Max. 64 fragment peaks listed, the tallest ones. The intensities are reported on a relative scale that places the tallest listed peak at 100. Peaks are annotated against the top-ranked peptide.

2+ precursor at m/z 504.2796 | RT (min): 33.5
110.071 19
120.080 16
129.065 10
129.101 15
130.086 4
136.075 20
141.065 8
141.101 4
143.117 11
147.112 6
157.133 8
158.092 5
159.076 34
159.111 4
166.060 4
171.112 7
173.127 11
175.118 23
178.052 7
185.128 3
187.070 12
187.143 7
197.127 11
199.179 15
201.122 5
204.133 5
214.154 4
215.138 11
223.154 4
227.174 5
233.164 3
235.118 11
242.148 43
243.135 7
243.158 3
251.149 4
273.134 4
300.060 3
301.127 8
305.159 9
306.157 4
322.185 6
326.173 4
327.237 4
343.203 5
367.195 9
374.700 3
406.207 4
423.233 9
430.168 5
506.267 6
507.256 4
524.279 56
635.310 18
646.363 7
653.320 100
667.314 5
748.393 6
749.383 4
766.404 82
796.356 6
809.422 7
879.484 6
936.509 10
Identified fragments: 120.080 (immonium F) | 129.065 (b2) | 143.117 (internal GL-28) | 158.092 (y1-17) | 171.112 (internal GL) | 175.118 (y1) | 199.179 (internal LL-28) | 214.154 (a3) | 215.138 (internal LE-28) | 227.174 (internal LL) | 242.148 (b3) | 243.135 (internal LE) | 305.159 (y2-17) | 322.185 (y2) | 374.700 (y6-18(2+)) | 406.207 (y3-17) | 423.233 (y3) | 506.267 (y4-18) | 507.256 (y4-17) | 524.279 (y4) | 635.310 (y5-18) | 653.320 (y5) | 748.393 (y6-18) | 749.383 (y6-17) | 766.404 (y6) | 879.484 (y7) | 936.509 (y8)
Best match: AGLLETTFR
Est. probability: 0.99
Next best: none in contention
Modifications: none; Molecular formula: C45H74N12O14; Calculated mass: 1006.5447 Da; Bond coverage: 8 of 8; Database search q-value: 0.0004

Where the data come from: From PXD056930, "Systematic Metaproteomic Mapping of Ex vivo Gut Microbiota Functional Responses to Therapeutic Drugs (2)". Experimental condition: organism: human gut metagenome; material: feces (ex vivo cultured gut microbiota). Cleavage enzyme: trypsin. Acquisition: HCD on Orbitrap Exploris 480.